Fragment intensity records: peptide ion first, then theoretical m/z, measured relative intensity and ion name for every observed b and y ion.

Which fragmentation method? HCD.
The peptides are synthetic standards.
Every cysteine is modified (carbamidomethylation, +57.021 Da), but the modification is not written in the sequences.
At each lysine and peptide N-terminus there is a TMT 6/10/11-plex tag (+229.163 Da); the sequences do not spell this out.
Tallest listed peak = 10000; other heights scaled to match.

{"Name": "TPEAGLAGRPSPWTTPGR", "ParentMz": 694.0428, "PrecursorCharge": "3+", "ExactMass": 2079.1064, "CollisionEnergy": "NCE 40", "x": [175.119,232.140,329.193,331.218,407.714,430.241,531.289,541.811,557.313,606.318,628.350,633.854,641.836,685.372,698.378,717.368,726.889,762.408,775.420,798.456,814.421,826.929,869.493,875.455,876.468,901.453,953.505,998.505], "ab": [10000,800,4500,8901,1000,2000,2400,2000,3201,400,1400,1200,300,7798,800,1801,700,4099,1000,3000,4099,1100,1300,6499,1899,1700,1100,8701], "label": ["y1","y2","y3","b1","y7(2+)","y4","y5","b9(2+)","b3","y11(2+)","b4","b11(2+)","y12(2+)","b5","y13(2+)","y6","y14(2+)","y15(2+)","b13(2+)","b6","y7","y16(2+)","b7","y17(2+)","b15(2+)","y8","b17(2+)","y9"]}

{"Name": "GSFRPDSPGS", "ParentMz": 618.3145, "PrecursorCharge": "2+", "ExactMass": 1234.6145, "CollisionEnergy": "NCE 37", "x": [260.124,347.156,374.224,445.240,488.756,521.292,537.282,559.236,565.793,677.393,715.337,889.473,976.505], "ab": [2300,400,500,10000,9600,800,200,300,600,200,200,400,300], "label": ["y3","y4","b2","b6(2+)","b7(2+)","b3","b8(2+)","y6","b9(2+)","b4","y7","b6","b7"]}

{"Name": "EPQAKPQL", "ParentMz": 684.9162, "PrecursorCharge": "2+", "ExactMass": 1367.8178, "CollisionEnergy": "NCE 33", "x": [357.213,359.213,456.266,505.813,506.813,555.340,584.324,619.369,714.471,785.508,913.567,1010.620,1012.619], "ab": [1700,10000,200,1700,5698,300,700,2200,800,600,100,4800,1500], "label": ["y3","b1","b2","y7(2+)","b5(2+)","b6(2+)","b3","b7(2+)","y4","y5","y6","y7","b5"]}

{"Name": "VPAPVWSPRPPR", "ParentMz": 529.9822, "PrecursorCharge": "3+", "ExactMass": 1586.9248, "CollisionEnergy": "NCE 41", "x": [175.119,272.172,311.693,329.239,355.209,369.224,426.291,448.248,497.328,497.783,546.309,581.828,594.381,610.361,622.378,630.354,693.450,707.414,709.410,895.490,994.558,1091.611,1162.648,1259.701], "ab": [1700,200,600,5698,400,3201,500,900,10000,300,5698,2100,300,200,1100,7700,2800,200,1400,1899,600,1899,500,600], "label": ["y1","y2","y5(2+)","b1","y6(2+)","y3","b2","y7(2+)","b3","y8(2+)","y9(2+)","y10(2+)","b4","b9(2+)","y5","y11(2+)","b5","b11(2+)","y6","y7","y8","y9","y10","y11"]}

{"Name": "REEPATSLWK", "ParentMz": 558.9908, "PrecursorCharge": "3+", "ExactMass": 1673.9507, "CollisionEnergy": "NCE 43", "x": [193.639,258.161,281.681,322.682,371.208,376.276,386.271,406.727,457.251,500.767,515.314,516.308,557.309,562.355,644.357,645.351,675.439,741.409,762.471,812.446,863.519,913.494,934.556,1000.526,1031.609,1113.610], "ab": [1000,1500,100,4600,3101,10000,1000,1801,1300,1600,500,200,300,8501,1100,500,1200,300,1200,400,400,300,100,400,200,200], "label": ["b1(2+)","b2(2+)","y2(2+)","b3(2+)","b4(2+)","y1","b1","b5(2+)","b6(2+)","b7(2+)","b2","y7(2+)","b8(2+)","y2","b3","y9(2+)","y3","b4","y4","b5","y5","b6","y6","b7","y7","b8"]}

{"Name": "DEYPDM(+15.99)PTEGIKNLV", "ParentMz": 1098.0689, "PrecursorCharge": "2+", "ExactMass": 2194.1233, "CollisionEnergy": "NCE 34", "x": [231.170,345.197,474.240,637.303,702.471,734.356,815.555,849.383,872.577,925.974,982.987,996.418,1001.619,1102.667,1199.720,1346.755,1558.835], "ab": [500,4900,10000,6299,2200,300,400,5298,1600,100,200,300,600,200,1300,100,200], "label": ["y2","b1","b2","b3","y4","b4","y5","b5","y6","y14(2+)","b13(2+)","b6","y7","y8","y9","y10","y12"]}

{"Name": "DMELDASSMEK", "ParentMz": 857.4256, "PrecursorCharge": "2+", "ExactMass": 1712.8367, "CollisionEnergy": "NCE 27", "x": [345.197,376.276,476.238,505.318,605.280,636.359,685.331,718.364,723.391,810.423,833.391,881.460,904.428,991.460,996.487,1109.571,1338.575,1369.654], "ab": [4299,7798,1100,1400,4299,1300,800,3301,1300,2500,10000,7700,1801,900,1600,2100,800,800], "label": ["b1","y1","b2","y2","b3","y3","y10(2+)","b4","y4","y5","b5","y6","b6","b7","y7","y8","b10","y10"]}

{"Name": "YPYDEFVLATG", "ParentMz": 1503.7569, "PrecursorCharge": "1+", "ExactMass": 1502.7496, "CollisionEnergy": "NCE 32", "x": [393.234,490.286,653.350,768.377,897.419,1044.488,1111.531,1143.556,1256.640,1327.677,1428.725], "ab": [6602,600,1000,8701,6602,10000,100,8701,5200,2600,700], "label": ["b1","b2","b3","b4","b5","b6","y10","b7","b8","b9","b10"]}

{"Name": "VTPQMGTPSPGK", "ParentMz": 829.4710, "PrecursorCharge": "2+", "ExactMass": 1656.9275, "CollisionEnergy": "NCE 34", "x": [329.239,376.276,430.286,433.297,530.350,614.831,617.382,655.398,665.355,714.435,786.438,843.460,872.504,944.507,1003.544,1128.592,1131.603,1228.656,1329.703], "ab": [6602,1400,9502,300,7598,1400,800,1801,1000,10000,1500,1300,3000,3000,1700,800,400,4399,1100], "label": ["b1","y1","b2","y2","y3","y10(2+)","y4","b4","y11(2+)","y5","b5","b6","y7","b7","y8","b9","y9","y10","y11"]}

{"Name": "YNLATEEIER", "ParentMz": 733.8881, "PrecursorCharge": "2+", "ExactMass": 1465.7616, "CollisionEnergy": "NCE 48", "x": [175.119,304.162,393.234,417.246,507.276,546.288,620.361,675.331,691.398,776.378,792.445,847.416,921.488,960.500,1050.531,1074.543], "ab": [10000,1100,3301,1400,5498,900,2700,200,1801,200,800,300,600,200,200,100], "label": ["y1","y2","b1","y3","b2","y4","b3","y5","b4","y6","b5","y7","b6","y8","b7","y9"]}

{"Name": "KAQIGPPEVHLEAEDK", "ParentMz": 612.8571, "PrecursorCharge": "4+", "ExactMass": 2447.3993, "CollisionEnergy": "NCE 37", "x": [294.218,329.736,376.276,393.766,450.308,478.818,491.303,505.973,527.345,535.788,543.668,575.871,585.322,586.682,587.428,610.361,620.345,640.392,689.927,691.382,746.896,758.456,786.524,820.425,899.608,933.509,956.629,1070.568,1279.777], "ab": [100,200,2000,1300,800,3000,1300,1400,1200,600,300,200,200,600,100,200,1200,10000,6499,2300,200,300,300,2600,300,1600,600,200,100], "label": ["b1(2+)","b2(2+)","y1","b3(2+)","b4(2+)","b5(2+)","y2","b10(3+)","b6(2+)","y7(2+)","b11(3+)","b7(2+)","y8(2+)","b12(3+)","b1","b13(3+)","y3","b8(2+)","b9(2+)","y4","y11(2+)","b10(2+)","b3","y5","b4","y6","b5","y7","b8"]}